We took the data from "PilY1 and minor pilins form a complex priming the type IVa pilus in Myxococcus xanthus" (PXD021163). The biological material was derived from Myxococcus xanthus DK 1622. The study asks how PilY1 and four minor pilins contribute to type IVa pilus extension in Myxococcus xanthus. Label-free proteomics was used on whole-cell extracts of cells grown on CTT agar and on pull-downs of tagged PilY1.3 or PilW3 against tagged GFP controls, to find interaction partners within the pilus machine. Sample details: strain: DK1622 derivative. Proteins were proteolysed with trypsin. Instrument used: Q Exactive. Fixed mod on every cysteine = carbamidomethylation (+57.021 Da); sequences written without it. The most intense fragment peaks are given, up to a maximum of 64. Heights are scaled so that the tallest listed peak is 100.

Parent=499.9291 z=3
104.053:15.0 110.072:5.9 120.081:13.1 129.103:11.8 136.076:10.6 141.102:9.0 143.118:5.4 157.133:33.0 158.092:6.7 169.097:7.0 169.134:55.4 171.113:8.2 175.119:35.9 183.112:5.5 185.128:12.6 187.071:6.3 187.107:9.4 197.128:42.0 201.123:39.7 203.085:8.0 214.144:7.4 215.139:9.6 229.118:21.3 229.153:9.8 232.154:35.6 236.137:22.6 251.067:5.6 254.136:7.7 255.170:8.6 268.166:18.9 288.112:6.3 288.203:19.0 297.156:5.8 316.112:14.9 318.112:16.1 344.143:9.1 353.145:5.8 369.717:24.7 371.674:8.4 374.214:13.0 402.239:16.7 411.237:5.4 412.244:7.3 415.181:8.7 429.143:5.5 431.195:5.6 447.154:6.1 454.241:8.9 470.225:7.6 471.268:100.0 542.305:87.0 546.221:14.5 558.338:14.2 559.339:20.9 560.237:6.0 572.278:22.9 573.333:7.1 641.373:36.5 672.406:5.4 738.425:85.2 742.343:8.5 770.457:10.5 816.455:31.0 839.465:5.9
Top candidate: VEDAMLTPVAPAQR, 0.99
Modifications: none
Elemental formula: C64H108N18O21S
Theoretical neutral mass: 1496.7657 Da
Intensity explained: 67%
Cleavages seen: 10 of 13
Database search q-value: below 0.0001
Protein: Efflux transporter, HAE1 family, outer membrane efflux protein (MXAN_5030, Q1D2D8)
Residues: 34-47
Peak labels: 104.053 -> imm(M) | 141.102 -> int(AP-CO) | 143.118 -> int(VA-CO) | 158.092 -> y_1-NH3 | 169.097 -> int(AP) | 169.134 -> int(PV-CO) | 171.113 -> int(VA) | 175.119 -> y_1 | 187.071 -> int(DA) | 197.128 -> int(PV) | 201.123 -> a_2 | 203.085 -> int(AM) | 215.139 -> int(LT) | 229.118 -> b_2 | 236.137 -> y_4^2 | 268.166 -> int(PVA) | 297.156 -> int(PAQ) | 316.112 -> int(EDA) | 318.112 -> int(DAM) | 344.143 -> b_3 | 369.717 -> y_7^2 | 374.214 -> y_3 | 411.237 -> y_8-H2O^2 | 415.181 -> b_4 | 431.195 -> int(DAML) | 447.154 -> int(EDAM) | 454.241 -> y_4-NH3 | 471.268 -> y_4 | 542.305 -> y_5 | 546.221 -> b_5 | 641.373 -> y_6 | 738.425 -> y_7 | 742.343 -> b_7-H2O